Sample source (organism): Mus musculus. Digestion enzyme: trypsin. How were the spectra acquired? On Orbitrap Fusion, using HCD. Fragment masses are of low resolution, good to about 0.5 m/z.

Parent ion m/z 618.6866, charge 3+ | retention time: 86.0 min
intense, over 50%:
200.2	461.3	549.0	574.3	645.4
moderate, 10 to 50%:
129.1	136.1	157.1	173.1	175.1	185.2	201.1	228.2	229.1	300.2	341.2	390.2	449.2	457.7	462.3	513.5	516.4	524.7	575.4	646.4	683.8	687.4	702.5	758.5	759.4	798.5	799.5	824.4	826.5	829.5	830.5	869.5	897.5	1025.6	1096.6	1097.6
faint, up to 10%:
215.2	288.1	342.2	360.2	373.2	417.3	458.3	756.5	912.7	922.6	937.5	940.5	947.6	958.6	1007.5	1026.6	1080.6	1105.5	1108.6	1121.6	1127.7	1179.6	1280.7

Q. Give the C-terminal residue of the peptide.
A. That is arginine (R).

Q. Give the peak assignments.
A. 175.1: y_1 | 390.2: y_3 | 461.3: y_4 | 574.3: y_5 | 645.4: y_6 | 758.5: y_7 | 829.5: y_8 | 228.2: b_2 | 341.2: b_3 | 826.5: b_7 | 897.5: b_8 | 449.2: b_8++ | 1025.6: b_9 | 513.5: b_9++ | 1096.6: b_10 | 549.0: b_10++ | 1280.7: b_12 | 157.1: y_1-H2O | 373.2: y_3-NH3 | 940.5: y_9-NH3 | 1007.5: b_9-H2O | 200.2: a_2 | 798.5: a_7 | 462.3: y_4 13C | 575.4: y_5 13C | 646.4: y_6 13C | 759.4: y_7 13C | 830.5: y_8 13C | 1026.6: b_9 13C | 1097.6: b_10 13C

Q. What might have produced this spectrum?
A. NILKEVEAQALALATNR (almost certain, 99%)

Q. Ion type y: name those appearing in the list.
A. y1, y3, y4, y5, y6, y7 and y8.

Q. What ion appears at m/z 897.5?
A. Ion b_8 is the peak at m/z 897.5: the first 8 residues (NILKEVEA), charge 1+.

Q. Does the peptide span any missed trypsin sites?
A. 1 found, after K4.

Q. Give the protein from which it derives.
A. Nucleolar protein 9 (Nop9, Q8BMC4), residues 88 to 104.